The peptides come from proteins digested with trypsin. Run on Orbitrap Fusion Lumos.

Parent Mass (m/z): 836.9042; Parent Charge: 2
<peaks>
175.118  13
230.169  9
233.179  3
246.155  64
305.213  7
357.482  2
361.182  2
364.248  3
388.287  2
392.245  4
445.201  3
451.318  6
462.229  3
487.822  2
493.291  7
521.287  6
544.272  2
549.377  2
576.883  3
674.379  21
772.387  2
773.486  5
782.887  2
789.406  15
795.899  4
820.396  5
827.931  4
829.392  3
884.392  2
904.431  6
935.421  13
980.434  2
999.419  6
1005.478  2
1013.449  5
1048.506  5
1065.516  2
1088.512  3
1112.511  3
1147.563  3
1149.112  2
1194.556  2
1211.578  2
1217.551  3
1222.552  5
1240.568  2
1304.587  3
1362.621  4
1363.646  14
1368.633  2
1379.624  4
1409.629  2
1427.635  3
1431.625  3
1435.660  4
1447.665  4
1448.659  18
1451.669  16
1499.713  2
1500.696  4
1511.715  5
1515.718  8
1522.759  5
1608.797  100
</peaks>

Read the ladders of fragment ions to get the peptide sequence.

For the precursor at m/z 836.9042 in charge state 2+, the neutral mass is 1671.794 Da.

Stepping through the y ions from the C-terminus, beginning from water plus a proton (19.018):
y1 175.118: +156.100 = R
y2 246.155: +71.037 = A
y3 361.182: +115.027 = D
y4 462.229: +101.047 = T
y6 674.379: +212.150 = maybe L/I + V; order not shown
y7 789.406: +115.027 = D
y8 904.431: +115.025 = D
y9 1005.478: +101.047 = T
Subtracting the last y ion from MH+: 667.32 = a gap, not read here

Reading the b ions from the N-terminus, with a proton (1.007) as the start:
b1 392.245: +391.238 = S with the terminal +304.21
b2 521.287: +129.042 = E
b? 884.392: +363.105 = a gap, not read here
b? 999.419: +115.027 = D
b? 1112.511: +113.092 = L/I
b? 1211.578: +99.067 = V
b? 1427.635: +216.057 = maybe D + T, or E + S; order not shown
Step from the last b ion to MH+ less water: 227.16 = maybe A + R; order not shown

From b 521.287, y 1005.478 and the neutral mass: 147.04 = M(+15.99)

Answer: the peptide is (+304.21)-SEM(+15.99)TDDLVTDAR, with calculated mass 1671.795 Da. The masses do not tell L from I, so that choice is not read from the ladders.

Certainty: 0.99
Peak annotations: {"y1": 175.118, "y2": 246.155, "intact tag": 305.213, "y3": 361.182, "a1": 364.248, "b1": 392.245, "y4-NH3": 445.201, "y4": 462.229, "a2": 493.291, "b2": 521.287, "y5-NH3": 544.272, "y6": 674.379, "y7-NH3": 772.387, "y7": 789.406, "b5-CH4SO": 820.396, "b5": 884.392, "y8": 904.431, "b6-CH4SO": 935.421, "b6": 999.419, "y9": 1005.478, "b7-CH4SO": 1048.506, "y10-CH4SO": 1088.512, "b7": 1112.511, "b8": 1211.578, "y11-CH4SO": 1217.551, "b10-CH4SO": 1363.646, "b10-H2O": 1409.629, "b10": 1427.635}